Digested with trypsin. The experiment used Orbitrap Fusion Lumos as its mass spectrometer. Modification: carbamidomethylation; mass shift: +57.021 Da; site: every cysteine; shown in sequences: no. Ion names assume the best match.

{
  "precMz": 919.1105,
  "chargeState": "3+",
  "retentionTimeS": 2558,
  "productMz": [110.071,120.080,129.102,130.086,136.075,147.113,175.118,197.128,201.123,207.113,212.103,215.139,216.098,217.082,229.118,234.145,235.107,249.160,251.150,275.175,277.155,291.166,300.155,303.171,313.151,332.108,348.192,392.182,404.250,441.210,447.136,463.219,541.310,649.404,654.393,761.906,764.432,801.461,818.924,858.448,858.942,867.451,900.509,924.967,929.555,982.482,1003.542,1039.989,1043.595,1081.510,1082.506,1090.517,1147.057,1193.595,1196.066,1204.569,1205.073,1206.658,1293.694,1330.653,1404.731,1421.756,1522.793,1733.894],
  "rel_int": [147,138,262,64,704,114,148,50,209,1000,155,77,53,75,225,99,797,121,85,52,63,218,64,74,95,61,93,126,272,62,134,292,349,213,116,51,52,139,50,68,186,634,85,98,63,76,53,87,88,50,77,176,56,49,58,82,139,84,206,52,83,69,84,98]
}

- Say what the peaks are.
  y1 +K at 147.113, y2 +S at 234.145, y3 +G at 291.166, y4 +L at 404.250, y5 +H at 541.310, y6 +L at 654.393, y7 +F at 801.461, y8 +K at 929.555, y9 +N at 1043.595, y10 +Y at 1206.658, y11 +S at 1293.694, y12 +Q at 1421.756, y13 +T at 1522.793, y13^2 at 761.906, y14^2 +N at 818.924, y15 +P at 1733.894, y15^2 at 867.451, y16^2 +D at 924.967, y17^2 +D at 982.482, y18^2 +D at 1039.989, y19^2 +T at 1090.517, y20^2 +I at 1147.057, y21^2 +D at 1204.569, b2 +AY at 235.107, b3 +I at 348.192, b4 +D at 463.219, y1-H2O at 129.102, y1-NH3 at 130.086, y12-NH3 at 1404.731, y15-H2O^2 at 858.448, y15-NH3^2 at 858.942, y19-H2O^2 at 1081.510, y21-NH3^2 at 1196.066, a2 at 207.113, int IT-H2O at 197.128, int ID-CO at 201.123, int PN at 212.103, int IT at 215.139, int NT at 216.098, int TD at 217.082, int ID at 229.118, int YI-CO at 249.160, int LH at 251.150, int YI at 277.155, int PNT at 313.151, int TDD at 332.108, int YID at 392.182, int PNTQ at 441.210, int TDDD at 447.136, imm. H at 110.071, imm. F at 120.080, imm. Y at 136.075, y21^2 13C at 1205.073

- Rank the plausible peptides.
  AYIDITDDDPNTQSYNKFLHLGSK, 0.99

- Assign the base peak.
  The m/z 207.113 peak is a2, meaning the first 2 residues (AY), charge 1+, minus CO.

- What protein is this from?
  DUF5683 domain-containing protein (CTI18_04900, A0A2G8IBA5), residues 143 to 166 (other genes whose proteins hold it: 12).

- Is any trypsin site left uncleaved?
  n = 1; after K17.